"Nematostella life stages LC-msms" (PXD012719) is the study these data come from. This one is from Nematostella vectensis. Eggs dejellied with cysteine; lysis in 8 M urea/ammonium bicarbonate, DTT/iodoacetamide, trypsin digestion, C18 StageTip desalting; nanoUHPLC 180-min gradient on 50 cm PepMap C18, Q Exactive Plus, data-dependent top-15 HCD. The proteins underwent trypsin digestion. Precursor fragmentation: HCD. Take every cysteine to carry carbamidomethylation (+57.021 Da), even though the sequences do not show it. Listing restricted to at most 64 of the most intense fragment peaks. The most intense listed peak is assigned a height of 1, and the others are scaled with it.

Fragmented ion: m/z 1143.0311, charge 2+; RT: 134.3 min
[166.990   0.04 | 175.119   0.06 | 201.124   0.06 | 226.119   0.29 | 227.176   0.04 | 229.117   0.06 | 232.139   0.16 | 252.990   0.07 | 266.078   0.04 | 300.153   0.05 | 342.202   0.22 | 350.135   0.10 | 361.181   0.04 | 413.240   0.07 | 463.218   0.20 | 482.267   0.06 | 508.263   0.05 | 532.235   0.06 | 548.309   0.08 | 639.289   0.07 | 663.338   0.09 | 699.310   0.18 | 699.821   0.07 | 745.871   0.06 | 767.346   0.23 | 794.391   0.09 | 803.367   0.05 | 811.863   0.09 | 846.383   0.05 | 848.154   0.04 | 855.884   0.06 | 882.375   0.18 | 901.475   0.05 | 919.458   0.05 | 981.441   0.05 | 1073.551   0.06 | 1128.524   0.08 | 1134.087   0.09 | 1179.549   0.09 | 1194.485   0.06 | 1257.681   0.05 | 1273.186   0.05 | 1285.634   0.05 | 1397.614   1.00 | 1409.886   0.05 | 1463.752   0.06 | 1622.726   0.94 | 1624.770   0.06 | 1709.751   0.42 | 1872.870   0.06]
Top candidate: LLDAYSPQPGDFVDQFMEGR
Reliability: very strong
Modifications: none; Calculated mass: 2284.0470 Da; Precursor mass error: +0.3 ppm; Matched intensity: 76%; Bond coverage: 14 of 19; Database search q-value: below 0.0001; Species: Nematostella vectensis
Interpreted peaks: 175.119 = y1 | 201.124 = int. LD-CO | 226.119 = int. PQ | 227.176 = b2 | 229.117 = int. LD | 232.139 = y2 | 300.153 = int. LDA | 342.202 = b3 | 350.135 = int. DAY | 361.181 = y3 | 413.240 = b4 | 463.218 = int. LDAY | 639.289 = y5 | 663.338 = b6 | 699.310 = y12++ | 767.346 = y6 | 811.863 = y14++ | 846.383 = y15-H2O++ | 882.375 = y7 | 981.441 = y8 | 1128.524 = y9 | 1397.614 = y12 | 1622.726 = y14 | 1709.751 = y15